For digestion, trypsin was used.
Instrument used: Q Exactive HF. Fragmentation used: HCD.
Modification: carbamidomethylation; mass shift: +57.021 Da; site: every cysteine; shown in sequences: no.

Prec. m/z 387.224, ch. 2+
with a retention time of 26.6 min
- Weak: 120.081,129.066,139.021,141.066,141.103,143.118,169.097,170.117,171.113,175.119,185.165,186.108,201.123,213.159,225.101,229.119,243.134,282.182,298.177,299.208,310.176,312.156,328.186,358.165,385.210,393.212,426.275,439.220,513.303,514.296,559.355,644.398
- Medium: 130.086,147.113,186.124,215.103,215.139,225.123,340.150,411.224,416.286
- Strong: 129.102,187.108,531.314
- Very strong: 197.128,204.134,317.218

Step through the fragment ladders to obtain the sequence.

In neutral form, the 2+ precursor at m/z 387.224 has a mass of 772.433 Da.

Start at 19.018 (water plus a proton) and follow the y series from the C-terminus:
y1 147.113: +128.095 = K
y2 204.134: +57.021 = G
y3 317.218: +113.084 = L/I
y4 416.286: +99.068 = V
y5 531.314: +115.028 = D
y6 644.398: +113.084 = L/I
Intact peptide (MH+) less the final y ion: 129.04 = E

The b series goes from the N-terminus, and its starting value is a proton (1.007):
b2 243.134: +242.127 = maybe E + L/I, or K + N; order not shown
b3 358.165: +115.031 = D

The matched peptide is ELDVLGK, calculated mass 772.433 Da. These steps cannot tell L from I.

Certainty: firm, 99%
Fragment annotation: y1-18 (129.102) | y1-17 (130.086) | internal LG-28 (143.118) | y1 (147.113) | internal LG (171.113) | internal VL-28 (185.165) | y2-18 (186.124) | y2-17 (187.108) | internal LD-28 (201.123) | y2 (204.134) | internal VL (213.159) | internal DV (215.103) | a2 (215.139) | b2-18 (225.123) | internal LD (229.119) | b2 (243.134) | y3-18 (299.208) | y3 (317.218) | internal LDV (328.186) | b3-18 (340.150) | b3 (358.165) | internal DVLG (385.210) | y4 (416.286) | b4-18 (439.220) | y5-18 (513.303) | y5 (531.314) | y6 (644.398)